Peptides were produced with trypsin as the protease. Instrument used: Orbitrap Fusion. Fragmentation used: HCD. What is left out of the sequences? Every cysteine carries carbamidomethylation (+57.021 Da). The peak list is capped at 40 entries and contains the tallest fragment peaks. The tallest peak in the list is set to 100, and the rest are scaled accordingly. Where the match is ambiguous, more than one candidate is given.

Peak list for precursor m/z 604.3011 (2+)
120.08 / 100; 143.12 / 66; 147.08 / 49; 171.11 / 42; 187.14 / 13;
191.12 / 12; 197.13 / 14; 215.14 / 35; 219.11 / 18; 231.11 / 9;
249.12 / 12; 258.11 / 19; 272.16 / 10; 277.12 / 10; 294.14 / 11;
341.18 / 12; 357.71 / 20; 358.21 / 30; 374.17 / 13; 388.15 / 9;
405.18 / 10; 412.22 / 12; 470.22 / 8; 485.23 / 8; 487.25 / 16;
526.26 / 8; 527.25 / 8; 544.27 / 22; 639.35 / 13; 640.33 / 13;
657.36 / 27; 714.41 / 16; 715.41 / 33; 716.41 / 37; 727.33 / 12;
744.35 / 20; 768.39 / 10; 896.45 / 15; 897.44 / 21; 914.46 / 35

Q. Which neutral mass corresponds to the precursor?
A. Neutral mass: 1206.588 Da; formula: (m/z − 1.00728) × 2.

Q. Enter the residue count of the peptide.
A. It has 12 residues.

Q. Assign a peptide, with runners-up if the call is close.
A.
1. AVTSANIQEFAG, almost certain

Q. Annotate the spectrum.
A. 147.08 = y2 +AG, 294.14 = y3 +F, 171.11 = b2 +AV, 272.16 = b3 +T, 544.27 = b6 +SAN, 657.36 = b7 +I, 914.46 = b9 +QE, 405.18 = y4-H2O, 341.18 = b4-H2O, 412.22 = b5-H2O, 526.26 = b6-H2O, 527.25 = b6-NH3, 639.35 = b7-H2O, 640.33 = b7-NH3, 768.39 = b8-NH3, 896.45 = b9-H2O, 897.44 = b9-NH3, 143.12 = a2, 191.12 = int FA-CO, 219.11 = int FA, 249.12 = int EF-CO, 258.11 = int QE, 277.12 = int EF, 374.17 = int TSAN, 485.23 = int NIQE, 120.08 = immonium F

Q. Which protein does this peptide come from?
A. Receptor tyrosine-protein kinase erbB-2 (ERBB2, P04626), residues 355 to 366.

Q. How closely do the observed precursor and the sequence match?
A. The calculated m/z equals 604.3013; accordingly, the error equals -0.3 ppm.